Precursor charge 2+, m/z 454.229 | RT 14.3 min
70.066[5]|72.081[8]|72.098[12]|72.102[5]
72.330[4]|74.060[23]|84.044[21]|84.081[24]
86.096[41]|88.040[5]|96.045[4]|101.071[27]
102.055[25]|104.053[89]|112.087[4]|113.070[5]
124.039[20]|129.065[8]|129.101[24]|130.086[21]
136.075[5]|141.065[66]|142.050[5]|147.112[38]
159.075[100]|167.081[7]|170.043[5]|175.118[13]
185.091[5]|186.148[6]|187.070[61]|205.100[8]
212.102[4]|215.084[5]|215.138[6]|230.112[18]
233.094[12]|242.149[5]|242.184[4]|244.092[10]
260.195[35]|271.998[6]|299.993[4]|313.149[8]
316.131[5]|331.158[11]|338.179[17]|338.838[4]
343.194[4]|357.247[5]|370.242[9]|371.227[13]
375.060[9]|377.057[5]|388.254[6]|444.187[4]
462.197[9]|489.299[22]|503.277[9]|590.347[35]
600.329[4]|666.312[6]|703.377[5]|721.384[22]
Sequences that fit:
* GEMTTQIK	0.99
Modified residues: none | Chemical formula: C37H66N10O14S | Calculated monoisotopic mass: 906.4481 Da | Bond coverage: 6 of 7 | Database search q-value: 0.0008 | From protein: NADH-quinone oxidoreductase (nuoG, A0A0K2G7Z6) | Protein positions: 832-839 | Measured neutral mass: 906.443 Da | Order not fixed by the main ion series: G1-E2
Assigned peaks:
70.066[5] unassigned|72.081[8] unassigned|72.098[12] unassigned|72.102[5] unassigned
72.330[4] unassigned|74.060[23] imm T|84.044[21] imm E-H2O|84.081[24] imm K-NH3
86.096[41] imm L/I|88.040[5] unassigned|96.045[4] unassigned|101.071[27] imm Q
102.055[25] imm E|104.053[89] imm M|112.087[4] unassigned|113.070[5] unassigned
124.039[20] unassigned|129.065[8] unassigned|129.101[24] y1-H2O+|130.086[21] y1-NH3+
136.075[5] unassigned|141.065[66] unassigned|142.050[5] unassigned|147.112[38] y1+
159.075[100] a2+|167.081[7] unassigned|170.043[5] unassigned|175.118[13] unassigned
185.091[5] unassigned|186.148[6] unassigned|187.070[61] b2+|205.100[8] MT-CO internal
212.102[4] TQ-H2O internal|215.084[5] MT-H2O internal|215.138[6] unassigned|230.112[18] TQ internal
233.094[12] MT internal|242.149[5] QI internal|242.184[4] y2-H2O+|244.092[10] unassigned
260.195[35] y2+|271.998[6] unassigned|299.993[4] unassigned|313.149[8] TTQ-H2O internal
316.131[5] unassigned|331.158[11] TTQ internal|338.179[17] unassigned|338.838[4] unassigned
343.194[4] TQI internal|357.247[5] unassigned|370.242[9] y3-H2O+|371.227[13] y3-NH3+
375.060[9] unassigned|377.057[5] unassigned|388.254[6] y3+|444.187[4] unassigned
462.197[9] MTTQ internal|489.299[22] y4+|503.277[9] unassigned|590.347[35] y5+
600.329[4] unassigned|666.312[6] unassigned|703.377[5] y6-H2O+|721.384[22] y6+

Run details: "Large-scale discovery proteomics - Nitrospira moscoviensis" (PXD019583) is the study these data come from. The material is from Nitrospira moscoviensis. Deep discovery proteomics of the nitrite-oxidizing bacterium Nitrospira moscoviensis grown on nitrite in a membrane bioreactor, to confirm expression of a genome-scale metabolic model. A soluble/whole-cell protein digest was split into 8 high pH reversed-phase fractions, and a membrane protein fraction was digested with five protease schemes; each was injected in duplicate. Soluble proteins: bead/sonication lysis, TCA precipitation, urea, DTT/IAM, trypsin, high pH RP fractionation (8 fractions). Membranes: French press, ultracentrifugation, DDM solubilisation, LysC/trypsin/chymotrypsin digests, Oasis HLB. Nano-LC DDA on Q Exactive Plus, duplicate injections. Sample details: run type: fraction series; strain: M-1; genome: NZ_CP011801.1; material: cells; medium: NOB mineral salts medium with nitrite; setting: membrane bioreactor, steady state; extract: soluble protein fraction, high pH reversed-phase fractionated; fraction: high pH fraction 1. Enzyme used for proteolysis: trypsin.